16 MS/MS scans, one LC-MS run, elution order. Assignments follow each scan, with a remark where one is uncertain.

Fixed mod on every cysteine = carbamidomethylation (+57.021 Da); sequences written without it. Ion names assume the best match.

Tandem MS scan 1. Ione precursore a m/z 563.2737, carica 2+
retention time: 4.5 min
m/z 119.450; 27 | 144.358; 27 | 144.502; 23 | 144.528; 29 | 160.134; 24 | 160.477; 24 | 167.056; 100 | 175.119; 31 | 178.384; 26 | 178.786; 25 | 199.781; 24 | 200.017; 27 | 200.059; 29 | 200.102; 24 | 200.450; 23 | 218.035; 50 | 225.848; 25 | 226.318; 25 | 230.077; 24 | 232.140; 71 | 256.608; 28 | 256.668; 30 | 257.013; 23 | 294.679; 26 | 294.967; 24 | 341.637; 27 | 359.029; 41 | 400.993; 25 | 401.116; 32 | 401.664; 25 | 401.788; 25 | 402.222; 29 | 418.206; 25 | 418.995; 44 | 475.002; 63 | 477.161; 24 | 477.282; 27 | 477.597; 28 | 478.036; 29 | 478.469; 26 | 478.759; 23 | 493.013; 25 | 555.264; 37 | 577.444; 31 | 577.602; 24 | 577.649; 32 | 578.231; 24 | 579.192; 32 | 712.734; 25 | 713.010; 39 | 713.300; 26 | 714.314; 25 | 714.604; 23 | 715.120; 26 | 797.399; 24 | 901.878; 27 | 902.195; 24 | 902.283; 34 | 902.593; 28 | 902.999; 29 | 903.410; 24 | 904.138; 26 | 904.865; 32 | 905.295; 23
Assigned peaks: 175.12 = y1, 232.14 = y2, 418.21 = y4, 555.26 = y5, 797.40 = y6, 230.08 = b2
Best hit: DNVK[+114.0429]HADGR
Chance of being right: 0.90
Monoisotopic mass: 1124.5323 Da; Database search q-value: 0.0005; Source protein: Sterol 24-C-methyltransferase (A0A0F7SW91); Location: 5-13; Measured neutral mass: 1124.533 Da

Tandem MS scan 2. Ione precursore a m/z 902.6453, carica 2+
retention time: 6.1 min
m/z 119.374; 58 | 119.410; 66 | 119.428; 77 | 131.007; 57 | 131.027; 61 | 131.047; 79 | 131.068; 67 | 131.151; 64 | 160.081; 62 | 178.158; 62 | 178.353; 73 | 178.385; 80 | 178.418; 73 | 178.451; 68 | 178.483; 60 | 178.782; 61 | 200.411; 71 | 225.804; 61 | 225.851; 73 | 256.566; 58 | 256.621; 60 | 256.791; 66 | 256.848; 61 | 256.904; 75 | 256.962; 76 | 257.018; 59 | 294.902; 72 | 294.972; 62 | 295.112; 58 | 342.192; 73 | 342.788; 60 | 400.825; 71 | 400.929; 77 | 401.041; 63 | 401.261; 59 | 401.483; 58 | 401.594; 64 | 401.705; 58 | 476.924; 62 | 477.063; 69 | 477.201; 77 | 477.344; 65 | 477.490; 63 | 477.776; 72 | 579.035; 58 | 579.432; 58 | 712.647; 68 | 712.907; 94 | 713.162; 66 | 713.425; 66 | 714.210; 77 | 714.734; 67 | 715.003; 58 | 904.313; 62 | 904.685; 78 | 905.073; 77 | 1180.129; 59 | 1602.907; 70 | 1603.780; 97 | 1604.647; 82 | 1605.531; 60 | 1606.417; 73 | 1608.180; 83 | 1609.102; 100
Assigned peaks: nothing assigned
Best hit: no reliable match
Measured neutral mass: 1803.276 Da

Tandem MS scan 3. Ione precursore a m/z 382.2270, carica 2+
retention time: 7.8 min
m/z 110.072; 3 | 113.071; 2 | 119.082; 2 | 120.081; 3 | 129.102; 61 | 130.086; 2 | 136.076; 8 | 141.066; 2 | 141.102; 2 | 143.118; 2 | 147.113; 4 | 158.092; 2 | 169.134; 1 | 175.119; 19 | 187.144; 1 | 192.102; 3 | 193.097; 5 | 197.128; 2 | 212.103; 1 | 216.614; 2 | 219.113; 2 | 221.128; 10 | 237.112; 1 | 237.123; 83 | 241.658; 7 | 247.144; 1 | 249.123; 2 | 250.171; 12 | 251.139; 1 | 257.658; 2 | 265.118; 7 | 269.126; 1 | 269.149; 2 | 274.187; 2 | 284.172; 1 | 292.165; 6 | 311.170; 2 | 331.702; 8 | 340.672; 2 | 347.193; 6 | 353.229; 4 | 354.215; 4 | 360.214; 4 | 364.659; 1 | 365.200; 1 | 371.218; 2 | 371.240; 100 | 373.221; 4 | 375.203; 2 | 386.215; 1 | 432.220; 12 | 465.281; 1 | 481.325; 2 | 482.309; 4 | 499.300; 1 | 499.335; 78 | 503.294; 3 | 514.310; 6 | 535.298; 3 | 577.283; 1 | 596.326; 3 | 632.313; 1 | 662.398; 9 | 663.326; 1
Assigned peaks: nothing assigned
Best hit: unknown
Measured neutral mass: 762.439 Da

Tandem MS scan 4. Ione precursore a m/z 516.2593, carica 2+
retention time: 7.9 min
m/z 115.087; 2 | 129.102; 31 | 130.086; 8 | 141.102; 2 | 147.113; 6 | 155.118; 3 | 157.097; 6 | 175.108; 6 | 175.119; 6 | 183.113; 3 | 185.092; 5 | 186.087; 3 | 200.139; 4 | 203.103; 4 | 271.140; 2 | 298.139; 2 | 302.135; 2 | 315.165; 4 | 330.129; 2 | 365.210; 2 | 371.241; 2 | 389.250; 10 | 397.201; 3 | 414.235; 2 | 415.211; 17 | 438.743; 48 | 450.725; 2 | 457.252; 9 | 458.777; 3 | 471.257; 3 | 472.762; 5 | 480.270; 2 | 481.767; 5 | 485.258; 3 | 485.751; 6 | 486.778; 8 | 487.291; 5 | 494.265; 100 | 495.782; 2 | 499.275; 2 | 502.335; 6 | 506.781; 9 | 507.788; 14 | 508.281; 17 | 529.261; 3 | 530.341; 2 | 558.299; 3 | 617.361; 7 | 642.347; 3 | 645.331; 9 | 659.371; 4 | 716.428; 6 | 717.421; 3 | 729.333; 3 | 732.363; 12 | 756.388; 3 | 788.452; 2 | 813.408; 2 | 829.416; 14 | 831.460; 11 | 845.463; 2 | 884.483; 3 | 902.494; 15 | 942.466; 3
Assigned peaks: 175.12 = y1, 457.25 = y4, 558.30 = y5, 645.33 = y6, 732.36 = y7, 829.42 = y8, 415.21 = y8++, 203.10 = b2, 271.14 = y5-NH3++, 185.09 = b2-H2O, 175.11 = a2
Best hit: TTPSSTPANR
Chance of being right: 0.98
Monoisotopic mass: 1030.5043 Da; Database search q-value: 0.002; Source protein: Nuclear AAA ATPase (VCP subfamily) (A0A0F7SQN9); Location: 93-102; Measured neutral mass: 1030.504 Da

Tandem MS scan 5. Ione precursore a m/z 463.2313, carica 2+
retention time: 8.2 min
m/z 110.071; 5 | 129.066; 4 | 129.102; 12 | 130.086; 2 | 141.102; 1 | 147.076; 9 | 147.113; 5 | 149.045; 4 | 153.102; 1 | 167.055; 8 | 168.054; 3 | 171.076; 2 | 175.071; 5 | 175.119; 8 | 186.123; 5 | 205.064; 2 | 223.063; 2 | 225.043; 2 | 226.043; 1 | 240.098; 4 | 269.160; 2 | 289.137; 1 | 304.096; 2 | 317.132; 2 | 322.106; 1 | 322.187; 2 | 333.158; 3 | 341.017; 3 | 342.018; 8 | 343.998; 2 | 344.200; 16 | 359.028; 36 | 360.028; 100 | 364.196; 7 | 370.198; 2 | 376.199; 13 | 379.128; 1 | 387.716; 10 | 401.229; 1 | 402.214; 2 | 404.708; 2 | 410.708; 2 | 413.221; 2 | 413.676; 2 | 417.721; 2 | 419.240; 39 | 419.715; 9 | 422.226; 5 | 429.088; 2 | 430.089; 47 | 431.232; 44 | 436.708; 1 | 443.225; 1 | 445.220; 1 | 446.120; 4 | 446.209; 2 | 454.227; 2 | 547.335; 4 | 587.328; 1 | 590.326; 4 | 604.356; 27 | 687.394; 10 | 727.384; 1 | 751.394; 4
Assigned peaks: 175.12 = y1, 322.19 = y2, 419.24 = y3, 547.34 = y4, 604.36 = y5, 751.39 = y6, 376.20 = y6++, 419.72 = y7++, 175.07 = b2, 322.11 = b3, 379.13 = b4, 401.23 = y3-H2O, 402.21 = y3-NH3, 587.33 = y5-NH3, 687.39 = y6-CH4SO, 344.20 = y6-CH4SO++, 387.72 = y7-CH4SO++, 410.71 = y7-H2O++, 304.10 = b3-H2O, 443.23 = b5-CH4SO, 147.08 = a2, 431.23 = p-CH4SO++, 454.23 = p-H2O++, 333.16 = internal M[+15.9949]GK
Best hit: SSM[+15.9949]GKPFR
Chance of being right: 0.99
Monoisotopic mass: 924.4487 Da; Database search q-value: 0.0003; Source protein: Ribosomal protein (A0A0F7SE76); Location: 210-217; Measured neutral mass: 924.448 Da

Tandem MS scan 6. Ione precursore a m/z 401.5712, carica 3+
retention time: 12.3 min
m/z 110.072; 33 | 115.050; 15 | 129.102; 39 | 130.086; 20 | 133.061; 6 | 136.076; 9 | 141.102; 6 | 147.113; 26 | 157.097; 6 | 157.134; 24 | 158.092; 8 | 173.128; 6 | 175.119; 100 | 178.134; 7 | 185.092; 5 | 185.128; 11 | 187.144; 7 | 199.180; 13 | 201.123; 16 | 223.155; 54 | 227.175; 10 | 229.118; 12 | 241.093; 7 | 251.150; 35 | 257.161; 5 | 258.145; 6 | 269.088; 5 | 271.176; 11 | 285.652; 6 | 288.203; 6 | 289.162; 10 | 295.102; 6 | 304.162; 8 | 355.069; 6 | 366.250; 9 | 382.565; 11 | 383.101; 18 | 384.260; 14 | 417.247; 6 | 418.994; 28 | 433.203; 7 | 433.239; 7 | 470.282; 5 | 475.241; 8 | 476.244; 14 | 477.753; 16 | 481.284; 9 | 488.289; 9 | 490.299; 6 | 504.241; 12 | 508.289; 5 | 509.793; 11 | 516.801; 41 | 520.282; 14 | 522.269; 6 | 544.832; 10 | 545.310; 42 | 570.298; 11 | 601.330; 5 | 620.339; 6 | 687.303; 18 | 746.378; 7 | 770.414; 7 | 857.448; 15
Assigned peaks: 147.11 = y1, 620.34 = y5, 509.79 = y7++, 545.31 = y8++, 185.13 = b2, 129.10 = y1-H2O, 130.09 = y1-NH3, 257.16 = y2-H2O, 258.15 = y2-NH3, 520.28 = b8-NH3++, 157.13 = a2
Best hit: IAK[+114.0429]RPFTQK
Chance of being right: 0.75
Measured neutral mass: 1201.692 Da
Apparently also in the isolation window: HIPSSIHNATK [z=3] - 251.15 = b2, 433.24 = y4, 522.27 = b5, 570.30 = y5, 770.41 = y7, 857.45 = y8

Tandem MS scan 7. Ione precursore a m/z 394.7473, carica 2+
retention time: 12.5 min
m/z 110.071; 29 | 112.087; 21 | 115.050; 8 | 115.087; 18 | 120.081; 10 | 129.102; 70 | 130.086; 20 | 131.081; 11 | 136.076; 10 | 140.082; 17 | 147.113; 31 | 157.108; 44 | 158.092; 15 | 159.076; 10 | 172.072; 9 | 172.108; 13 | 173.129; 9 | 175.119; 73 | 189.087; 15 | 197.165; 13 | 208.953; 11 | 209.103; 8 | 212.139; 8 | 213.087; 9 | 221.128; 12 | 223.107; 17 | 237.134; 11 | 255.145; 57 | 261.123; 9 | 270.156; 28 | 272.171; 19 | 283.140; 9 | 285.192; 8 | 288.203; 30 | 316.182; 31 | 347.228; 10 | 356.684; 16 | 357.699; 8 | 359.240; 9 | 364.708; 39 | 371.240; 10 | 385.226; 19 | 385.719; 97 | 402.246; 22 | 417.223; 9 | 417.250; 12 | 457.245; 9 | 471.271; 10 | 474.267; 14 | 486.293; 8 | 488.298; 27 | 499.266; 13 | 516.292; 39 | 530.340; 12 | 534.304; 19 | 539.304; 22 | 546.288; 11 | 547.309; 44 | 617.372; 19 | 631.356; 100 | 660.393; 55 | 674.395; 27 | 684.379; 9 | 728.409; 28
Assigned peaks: 147.11 = y1, 347.23 = y3, 547.31 = y5, 660.39 = y6, 129.10 = y1-H2O, 130.09 = y1-NH3
Best hit: KLAESLK
Chance of being right: 0.65
Alternatives: KLAEISK 0.20
Another sequence also explains some of the peaks.
Measured neutral mass: 787.480 Da

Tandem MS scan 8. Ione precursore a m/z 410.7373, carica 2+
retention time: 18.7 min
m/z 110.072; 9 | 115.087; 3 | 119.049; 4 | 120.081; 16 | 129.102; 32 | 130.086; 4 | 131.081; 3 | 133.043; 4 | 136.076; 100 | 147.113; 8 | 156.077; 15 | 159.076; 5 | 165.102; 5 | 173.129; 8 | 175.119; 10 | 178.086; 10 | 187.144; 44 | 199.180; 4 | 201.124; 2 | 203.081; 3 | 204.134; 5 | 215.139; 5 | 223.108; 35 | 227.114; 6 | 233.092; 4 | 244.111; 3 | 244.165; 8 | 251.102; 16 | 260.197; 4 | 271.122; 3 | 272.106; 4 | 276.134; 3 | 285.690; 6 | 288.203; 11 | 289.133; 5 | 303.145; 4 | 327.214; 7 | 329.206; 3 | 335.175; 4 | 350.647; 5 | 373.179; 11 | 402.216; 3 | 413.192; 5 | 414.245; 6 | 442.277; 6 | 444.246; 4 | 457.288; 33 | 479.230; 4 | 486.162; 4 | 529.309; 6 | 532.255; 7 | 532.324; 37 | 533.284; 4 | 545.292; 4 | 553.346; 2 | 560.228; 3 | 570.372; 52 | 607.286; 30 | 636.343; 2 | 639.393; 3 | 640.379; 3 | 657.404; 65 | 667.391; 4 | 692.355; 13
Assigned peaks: 147.11 = y1, 244.17 = y2, 457.29 = y4, 570.37 = y5, 285.69 = y5++, 657.40 = y6, 329.21 = y6++, 251.10 = b2, 129.10 = y1-H2O, 130.09 = y1-NH3, 553.35 = y5-NH3, 639.39 = y6-H2O, 640.38 = y6-NH3, 233.09 = b2-H2O, 223.11 = a2, 173.13 = internal SL-CO, 201.12 = internal SL, 327.21 = internal LGR, 414.25 = internal SLGR, 136.08 = imm Y
Best hit: YSLGRPK
Chance of being right: 0.85
Monoisotopic mass: 819.4603 Da; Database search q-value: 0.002; Source protein: 3-isopropylmalate dehydrogenase (A0A0F7SV91); Location: 315-321; Measured neutral mass: 819.460 Da

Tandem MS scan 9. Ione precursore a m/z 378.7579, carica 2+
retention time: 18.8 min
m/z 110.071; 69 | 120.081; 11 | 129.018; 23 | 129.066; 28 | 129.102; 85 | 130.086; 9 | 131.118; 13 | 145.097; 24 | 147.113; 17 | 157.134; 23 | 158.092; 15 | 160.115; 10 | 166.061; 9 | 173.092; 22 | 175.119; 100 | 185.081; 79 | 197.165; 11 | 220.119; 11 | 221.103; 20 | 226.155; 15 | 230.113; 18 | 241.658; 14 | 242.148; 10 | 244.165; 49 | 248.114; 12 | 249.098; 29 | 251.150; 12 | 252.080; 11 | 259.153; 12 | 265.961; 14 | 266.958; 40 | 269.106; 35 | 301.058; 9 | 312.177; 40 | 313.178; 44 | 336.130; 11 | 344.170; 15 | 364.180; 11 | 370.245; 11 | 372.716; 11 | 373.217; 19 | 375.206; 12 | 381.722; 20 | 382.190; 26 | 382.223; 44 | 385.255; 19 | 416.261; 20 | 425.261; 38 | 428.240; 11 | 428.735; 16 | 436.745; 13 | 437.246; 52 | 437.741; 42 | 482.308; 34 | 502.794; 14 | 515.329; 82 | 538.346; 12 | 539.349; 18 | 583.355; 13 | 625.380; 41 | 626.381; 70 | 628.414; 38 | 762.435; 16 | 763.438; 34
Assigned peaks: 175.12 = y1, 515.33 = y5, 628.41 = y6, 370.25 = b4, 158.09 = y1-NH3
Best hit: KLGALVR
Chance of being right: 0.60
Alternatives: KIVAIGR 0.20
Another sequence also explains some of the peaks.
Measured neutral mass: 755.501 Da
Apparently also in the isolation window: GAIQHSIIHR [z=3] - 129.07 = b2, 242.15 = b3, 312.18 = y2, 425.26 = y3, 538.35 = y4, 625.38 = y5, 762.44 = y6

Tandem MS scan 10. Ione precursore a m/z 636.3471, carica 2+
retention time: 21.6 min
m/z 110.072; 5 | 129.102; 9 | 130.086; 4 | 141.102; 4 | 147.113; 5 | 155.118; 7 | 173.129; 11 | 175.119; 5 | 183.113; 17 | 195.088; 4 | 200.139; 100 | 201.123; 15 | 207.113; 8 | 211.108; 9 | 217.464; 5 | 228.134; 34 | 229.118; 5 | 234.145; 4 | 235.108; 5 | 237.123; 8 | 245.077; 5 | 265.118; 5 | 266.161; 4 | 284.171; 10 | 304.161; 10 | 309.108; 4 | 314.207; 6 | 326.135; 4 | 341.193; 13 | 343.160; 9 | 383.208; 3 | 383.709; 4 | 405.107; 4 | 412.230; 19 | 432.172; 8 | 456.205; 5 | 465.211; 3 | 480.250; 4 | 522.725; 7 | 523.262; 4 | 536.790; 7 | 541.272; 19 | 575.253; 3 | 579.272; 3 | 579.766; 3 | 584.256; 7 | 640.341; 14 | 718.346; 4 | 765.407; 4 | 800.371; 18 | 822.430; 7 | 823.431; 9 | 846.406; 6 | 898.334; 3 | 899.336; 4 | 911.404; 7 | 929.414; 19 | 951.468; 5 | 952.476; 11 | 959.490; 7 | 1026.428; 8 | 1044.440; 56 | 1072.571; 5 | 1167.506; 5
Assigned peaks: nothing assigned
Best hit: unknown
Measured neutral mass: 1270.680 Da
Seems to contain ions of: NLDECVEAGHK [z=2] - 147.11 = y1, 228.13 = b2, 284.17 = y2, 341.19 = y3, 343.16 = b3, 412.23 = y4, 541.27 = y5, 640.34 = y6, 800.37 = y7, 929.41 = y8, 1044.44 = y9

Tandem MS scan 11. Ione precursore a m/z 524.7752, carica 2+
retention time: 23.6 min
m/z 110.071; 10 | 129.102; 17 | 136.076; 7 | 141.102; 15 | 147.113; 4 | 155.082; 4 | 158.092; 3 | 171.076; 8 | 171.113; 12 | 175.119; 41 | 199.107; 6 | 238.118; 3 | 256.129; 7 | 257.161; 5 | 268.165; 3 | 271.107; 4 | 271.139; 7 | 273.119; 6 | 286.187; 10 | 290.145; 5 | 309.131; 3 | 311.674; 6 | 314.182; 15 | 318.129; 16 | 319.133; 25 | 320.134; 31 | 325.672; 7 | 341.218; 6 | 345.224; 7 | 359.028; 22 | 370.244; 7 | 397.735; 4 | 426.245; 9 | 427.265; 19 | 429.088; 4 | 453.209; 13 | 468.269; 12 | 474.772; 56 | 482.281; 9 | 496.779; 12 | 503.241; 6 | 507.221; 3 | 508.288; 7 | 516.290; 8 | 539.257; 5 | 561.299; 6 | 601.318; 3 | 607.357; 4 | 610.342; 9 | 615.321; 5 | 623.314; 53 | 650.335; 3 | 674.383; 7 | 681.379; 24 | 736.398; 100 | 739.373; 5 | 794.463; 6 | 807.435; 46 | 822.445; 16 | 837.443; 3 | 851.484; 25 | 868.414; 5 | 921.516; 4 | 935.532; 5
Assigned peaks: 147.11 = y1, 561.30 = y5, 674.38 = y6, 837.44 = y7, 129.10 = y1-H2O, 257.16 = y2-H2O, 136.08 = imm Y
Best hit: NPYLTNAQK
Chance of being right: 0.75
Measured neutral mass: 1047.536 Da

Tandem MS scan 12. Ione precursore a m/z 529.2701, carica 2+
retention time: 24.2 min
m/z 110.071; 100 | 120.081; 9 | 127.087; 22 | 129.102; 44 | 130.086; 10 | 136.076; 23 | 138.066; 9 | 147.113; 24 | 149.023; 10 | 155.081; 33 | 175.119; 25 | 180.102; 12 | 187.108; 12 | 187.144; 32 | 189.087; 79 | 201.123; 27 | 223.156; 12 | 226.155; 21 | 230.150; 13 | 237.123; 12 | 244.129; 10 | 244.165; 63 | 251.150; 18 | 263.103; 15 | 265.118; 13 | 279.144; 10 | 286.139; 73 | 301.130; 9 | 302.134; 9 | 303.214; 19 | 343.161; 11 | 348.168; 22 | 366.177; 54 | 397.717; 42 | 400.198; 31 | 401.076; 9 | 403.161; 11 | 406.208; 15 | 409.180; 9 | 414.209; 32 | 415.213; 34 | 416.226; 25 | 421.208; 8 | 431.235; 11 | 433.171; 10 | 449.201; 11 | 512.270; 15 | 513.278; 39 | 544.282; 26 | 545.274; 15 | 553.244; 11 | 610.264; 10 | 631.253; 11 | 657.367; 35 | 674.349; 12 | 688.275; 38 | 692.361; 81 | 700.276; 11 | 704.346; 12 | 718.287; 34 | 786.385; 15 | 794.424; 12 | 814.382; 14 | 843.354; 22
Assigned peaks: 147.11 = y1, 244.17 = y2, 692.36 = y6, 415.21 = y7++, 366.18 = b3, 129.10 = y1-H2O, 130.09 = y1-NH3, 226.16 = y2-H2O, 674.35 = y6-H2O, 406.21 = y7-H2O++, 348.17 = b3-H2O, 201.12 = a2, 449.20 = internal PSYT, 110.07 = imm H, 136.08 = imm Y
Best hit: DIHPSYTPK
Chance of being right: 0.80
Measured neutral mass: 1056.526 Da

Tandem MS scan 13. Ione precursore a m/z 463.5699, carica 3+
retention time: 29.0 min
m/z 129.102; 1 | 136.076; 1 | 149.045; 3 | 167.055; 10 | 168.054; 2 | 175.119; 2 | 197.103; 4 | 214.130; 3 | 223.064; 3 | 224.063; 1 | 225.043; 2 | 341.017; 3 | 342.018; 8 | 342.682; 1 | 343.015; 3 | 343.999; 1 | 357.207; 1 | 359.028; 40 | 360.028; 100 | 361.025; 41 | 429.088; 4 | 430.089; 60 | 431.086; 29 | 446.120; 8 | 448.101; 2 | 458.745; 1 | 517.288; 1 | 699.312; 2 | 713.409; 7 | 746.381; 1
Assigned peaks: 175.12 = y1, 746.38 = y6, 458.75 = y8++
Best hit: NCVVGIEANEKR
Chance of being right: 0.90
Monoisotopic mass: 1387.6878 Da; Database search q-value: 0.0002; Source protein: fumarate hydratase (A0A0F7SL77); Location: 424-435; Measured neutral mass: 1387.688 Da

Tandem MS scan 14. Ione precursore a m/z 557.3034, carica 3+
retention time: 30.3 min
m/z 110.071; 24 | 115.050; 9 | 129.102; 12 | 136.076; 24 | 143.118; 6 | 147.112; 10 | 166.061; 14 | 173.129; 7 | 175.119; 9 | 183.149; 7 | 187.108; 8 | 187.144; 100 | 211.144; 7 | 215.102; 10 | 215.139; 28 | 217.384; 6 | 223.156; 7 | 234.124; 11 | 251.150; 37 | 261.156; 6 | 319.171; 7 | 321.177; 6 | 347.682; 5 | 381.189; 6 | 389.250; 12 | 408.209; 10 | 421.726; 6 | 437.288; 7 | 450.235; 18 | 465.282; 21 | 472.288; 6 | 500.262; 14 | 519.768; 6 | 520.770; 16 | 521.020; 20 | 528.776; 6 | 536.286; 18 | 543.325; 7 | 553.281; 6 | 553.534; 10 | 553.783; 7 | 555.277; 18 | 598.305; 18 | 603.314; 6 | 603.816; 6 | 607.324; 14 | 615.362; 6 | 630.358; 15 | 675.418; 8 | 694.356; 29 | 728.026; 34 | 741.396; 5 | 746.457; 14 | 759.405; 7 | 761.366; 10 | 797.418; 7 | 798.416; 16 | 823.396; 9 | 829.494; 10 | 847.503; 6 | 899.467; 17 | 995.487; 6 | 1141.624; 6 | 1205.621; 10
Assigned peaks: 147.11 = y1, 389.25 = y2, 536.29 = y3, 607.32 = y4, 694.36 = y5, 347.68 = y5++, 823.40 = y6, 995.49 = y8, 1205.62 = y10, 603.31 = y10++, 215.14 = b2, 465.28 = b4, 675.42 = b6, 746.46 = b7, 847.50 = b8, 129.10 = y1-H2O, 472.29 = y3-CH4SO, 543.33 = y4-CH4SO, 630.36 = y5-CH4SO, 759.41 = y6-CH4SO, 1141.62 = y10-CH4SO, 829.49 = b8-H2O, 187.14 = a2, 437.29 = a4, 110.07 = imm H, 603.82 = y10++ M+1
Best hit: TIIHPLATESAM[+15.9949]K[+114.0429]K
Chance of being right: 0.98
Monoisotopic mass: 1668.8869 Da; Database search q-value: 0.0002; Source protein: 60s ribosomal protein l25 (A0A0F7SFU4); Location: 75-88; Measured neutral mass: 1668.888 Da

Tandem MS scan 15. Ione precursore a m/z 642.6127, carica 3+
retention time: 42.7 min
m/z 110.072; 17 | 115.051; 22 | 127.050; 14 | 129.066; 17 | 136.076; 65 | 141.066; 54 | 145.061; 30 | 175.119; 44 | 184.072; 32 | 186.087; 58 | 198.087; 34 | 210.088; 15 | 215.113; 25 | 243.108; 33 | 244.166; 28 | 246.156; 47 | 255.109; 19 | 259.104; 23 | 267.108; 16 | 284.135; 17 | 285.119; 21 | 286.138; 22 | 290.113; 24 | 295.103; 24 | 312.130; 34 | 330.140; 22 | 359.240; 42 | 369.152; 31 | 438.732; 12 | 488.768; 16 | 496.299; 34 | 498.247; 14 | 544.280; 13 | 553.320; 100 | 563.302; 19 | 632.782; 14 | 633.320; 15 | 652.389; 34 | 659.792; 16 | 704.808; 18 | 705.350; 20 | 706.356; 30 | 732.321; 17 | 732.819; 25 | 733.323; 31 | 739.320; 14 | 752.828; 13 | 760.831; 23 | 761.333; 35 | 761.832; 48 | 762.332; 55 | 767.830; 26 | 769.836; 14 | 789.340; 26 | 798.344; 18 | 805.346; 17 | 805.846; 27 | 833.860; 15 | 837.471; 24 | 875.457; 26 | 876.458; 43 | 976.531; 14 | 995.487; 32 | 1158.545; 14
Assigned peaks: nothing assigned
Best hit: no confident match
Measured neutral mass: 1924.816 Da

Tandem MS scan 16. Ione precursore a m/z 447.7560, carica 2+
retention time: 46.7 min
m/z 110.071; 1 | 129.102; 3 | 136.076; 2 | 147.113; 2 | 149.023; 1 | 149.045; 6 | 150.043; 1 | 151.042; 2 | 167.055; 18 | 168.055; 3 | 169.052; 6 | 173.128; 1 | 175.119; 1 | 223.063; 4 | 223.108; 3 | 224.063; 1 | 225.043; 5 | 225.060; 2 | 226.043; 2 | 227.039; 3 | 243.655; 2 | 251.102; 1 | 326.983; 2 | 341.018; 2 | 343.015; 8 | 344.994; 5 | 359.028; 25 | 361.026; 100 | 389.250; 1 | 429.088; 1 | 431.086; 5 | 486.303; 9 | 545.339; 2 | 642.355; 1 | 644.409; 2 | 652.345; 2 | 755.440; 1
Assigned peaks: 175.12 = y1, 545.34 = y5, 644.41 = y6, 251.10 = b2, 223.11 = a2, 136.08 = imm Y
Best hit: SYVALVSR
Chance of being right: 0.40
Measured neutral mass: 893.497 Da

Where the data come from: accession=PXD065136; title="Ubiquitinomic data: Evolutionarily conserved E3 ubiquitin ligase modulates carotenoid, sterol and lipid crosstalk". Species sampled: Phaffia rhodozyma. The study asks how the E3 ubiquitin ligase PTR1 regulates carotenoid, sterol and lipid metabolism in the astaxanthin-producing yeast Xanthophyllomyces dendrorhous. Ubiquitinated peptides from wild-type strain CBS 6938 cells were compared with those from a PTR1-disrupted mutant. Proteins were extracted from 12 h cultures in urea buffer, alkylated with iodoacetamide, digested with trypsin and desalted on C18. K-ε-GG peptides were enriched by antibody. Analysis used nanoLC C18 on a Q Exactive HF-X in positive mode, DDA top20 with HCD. Conditions of this sample: strain: CBS 6938; material: cells; time: 12 h culture; extract: K-ε-GG ubiquitin remnant peptide enrichment. Protein digestion was performed with trypsin. Acquisition: HCD on Q Exactive HF-X.